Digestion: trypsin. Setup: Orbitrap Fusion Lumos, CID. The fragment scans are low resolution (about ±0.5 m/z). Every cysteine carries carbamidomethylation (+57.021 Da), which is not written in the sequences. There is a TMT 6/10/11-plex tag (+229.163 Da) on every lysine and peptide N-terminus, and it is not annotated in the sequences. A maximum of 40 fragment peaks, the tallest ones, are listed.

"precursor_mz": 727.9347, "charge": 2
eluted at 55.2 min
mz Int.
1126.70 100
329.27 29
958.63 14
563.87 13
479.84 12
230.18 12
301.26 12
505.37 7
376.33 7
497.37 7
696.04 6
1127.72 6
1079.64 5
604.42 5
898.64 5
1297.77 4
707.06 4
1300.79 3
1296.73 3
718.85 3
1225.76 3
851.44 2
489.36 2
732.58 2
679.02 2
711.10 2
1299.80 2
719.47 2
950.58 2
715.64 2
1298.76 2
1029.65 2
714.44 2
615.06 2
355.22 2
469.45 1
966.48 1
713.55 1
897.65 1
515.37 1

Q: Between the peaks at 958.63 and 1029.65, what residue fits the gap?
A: The two peaks differ by 71.02; this matches alanine (A), residue mass 71.04.

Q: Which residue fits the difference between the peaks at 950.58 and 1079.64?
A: Here the gap is 129.06, a match for glutamate (E) with its residue mass of 129.04.

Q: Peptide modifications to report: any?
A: Modifications to report: none.

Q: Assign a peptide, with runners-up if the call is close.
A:
- VPAPEQVEK, probability 99%

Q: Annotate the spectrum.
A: 1126.70 = y8+ | 329.27 = b1+ | 958.63 = y6+ | 563.87 = y8++ | 479.84 = y6++ | 301.26 = a1+ | 505.37 = y2+ | 376.33 = y1+ | 497.37 = b3+ | 1127.72 = y8+ 13C | 1079.64 = b8+ | 604.42 = y3+ | 851.44 = b6+ | 732.58 = y4+ | 950.58 = b7+ | 1029.65 = y7+ | 714.44 = y4-H2O+ | 469.45 = a3+

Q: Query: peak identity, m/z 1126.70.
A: The peak at m/z 1126.70 comes from y8+, that is, the last 8 residues (PAPEQVEK), charge 1+.